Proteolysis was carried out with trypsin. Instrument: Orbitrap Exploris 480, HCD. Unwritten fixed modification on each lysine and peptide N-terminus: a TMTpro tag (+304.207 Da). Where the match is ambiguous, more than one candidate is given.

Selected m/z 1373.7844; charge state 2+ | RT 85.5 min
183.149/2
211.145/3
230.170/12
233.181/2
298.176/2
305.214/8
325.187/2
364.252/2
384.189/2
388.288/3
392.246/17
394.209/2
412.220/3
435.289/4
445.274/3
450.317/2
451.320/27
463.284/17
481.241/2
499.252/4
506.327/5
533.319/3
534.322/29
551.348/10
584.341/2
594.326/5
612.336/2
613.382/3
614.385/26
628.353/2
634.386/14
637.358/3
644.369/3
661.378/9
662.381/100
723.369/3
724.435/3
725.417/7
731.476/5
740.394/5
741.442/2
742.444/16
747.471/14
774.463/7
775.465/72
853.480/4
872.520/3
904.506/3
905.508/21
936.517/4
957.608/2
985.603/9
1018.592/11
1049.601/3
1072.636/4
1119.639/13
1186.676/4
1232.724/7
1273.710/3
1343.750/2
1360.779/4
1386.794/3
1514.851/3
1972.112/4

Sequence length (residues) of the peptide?
It has 19 residues.

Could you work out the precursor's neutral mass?
Computed: 2745.554 Da. Method: (m/z − 1.00728) × 2.

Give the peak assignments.
y(1) 451.320, y(2) 614.385, y(3) 742.444, y(4) 905.508, y(5) 1018.592, y(6) 1119.639, y(7) 1232.724, y(8) 1360.779, y(14) 1972.112, b(1) 392.246, b(2) 463.284, b(3) 534.322, b(4) 662.381, b(5) 775.465, b(6) 872.520, b(7) 985.603, b(8) 1072.636, b(9) 1186.676, b(10) 1273.710, b(11) 1386.794, b(12) 1514.851, y(3)-H2O 724.435, y(3)-NH3 725.417, y(8)-NH3 1343.750, b(2)-H2O 445.274, b(4)-H2O 644.369, a(1) 364.252, a(2) 435.289, a(3) 506.327, a(4) 634.386, a(5) 747.471, a(7) 957.608, int(LP-CO) 183.149, int(LP) 211.145, int(PLS) 298.176, int(PLSN) 412.220, int(PLSNS) 499.252, int(PLSNSL) 612.336, tag ion 305.214

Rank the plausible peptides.
SAAQLPLSNSLQLTLYQYK (0.99)

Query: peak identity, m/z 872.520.
That's b(6) at m/z 872.520, in other words the first 6 residues (SAAQLP), charge 1+.

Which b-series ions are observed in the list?
b1, b2, b3, b4, b5, b6, b7, b8, b9, b10, b11 and b12.

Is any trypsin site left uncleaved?
None present.

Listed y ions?
y1, y2, y3, y4, y5, y6, y7, y8 and y14.